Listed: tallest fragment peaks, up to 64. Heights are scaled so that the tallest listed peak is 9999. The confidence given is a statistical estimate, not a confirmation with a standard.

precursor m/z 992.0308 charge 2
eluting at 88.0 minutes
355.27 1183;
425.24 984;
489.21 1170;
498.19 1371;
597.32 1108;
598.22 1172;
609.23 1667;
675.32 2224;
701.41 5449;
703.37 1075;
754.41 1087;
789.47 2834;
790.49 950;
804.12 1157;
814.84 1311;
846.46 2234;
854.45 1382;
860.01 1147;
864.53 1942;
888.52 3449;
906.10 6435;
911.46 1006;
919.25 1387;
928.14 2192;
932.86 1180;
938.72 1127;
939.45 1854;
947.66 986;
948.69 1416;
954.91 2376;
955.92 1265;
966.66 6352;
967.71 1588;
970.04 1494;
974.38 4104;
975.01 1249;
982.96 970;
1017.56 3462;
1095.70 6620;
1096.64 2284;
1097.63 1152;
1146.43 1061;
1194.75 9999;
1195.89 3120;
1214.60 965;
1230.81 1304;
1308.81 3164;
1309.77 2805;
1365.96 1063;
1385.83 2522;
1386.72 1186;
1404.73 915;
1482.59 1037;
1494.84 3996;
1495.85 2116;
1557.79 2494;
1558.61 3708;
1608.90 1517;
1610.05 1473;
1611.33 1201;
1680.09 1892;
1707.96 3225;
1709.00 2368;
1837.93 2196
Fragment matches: y4 489.21, y6 675.32, y7 789.47, y8 888.52, y9 1017.56, y12 1385.83, y14 1557.79, y17^2 928.14, b4 355.27, b8 754.41, b10 966.66, b11 1095.70, b12 1194.75, b13 1308.81, b14 1365.96, b15 1494.84, b16 1608.90, b17 1707.96, b10-H2O 948.69, b18^2 or y17-H2O^2 919.25, p-H2O^2 982.96, y7+i 790.49, b10+i 967.71, b11+i 1096.64, b12+i 1195.89, b13+i 1309.77, y12+i 1386.72, b15+i 1495.85, b16+i 1610.05, b17+i 1709.00
Potential peptides:
#1 AGLLAGDRLVEVNGENVEK - firm, 99%
Mods: none; Elemental formula: C84H143N25O30; Monoisotopic mass: 1982.0433 Da; Error: +1.9 ppm; Bond coverage: 13 of 18; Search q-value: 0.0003; Order not fixed by the main ion series: A1-G2, G6-D7, L9-V10, E18-K19

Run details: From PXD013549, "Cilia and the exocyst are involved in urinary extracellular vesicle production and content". The sample analysed here came from Canis lupus familiaris. Recorded for this sample: strain: MDCK; material: extracellular vesicles from conditioned medium; medium: MEM with 5% exosome-depleted FBS; extract: ultracentrifugation pellet, tryptic digest. Digestion: trypsin. Run on LTQ Orbitrap Elite. Fragment tolerance: 0.5 m/z.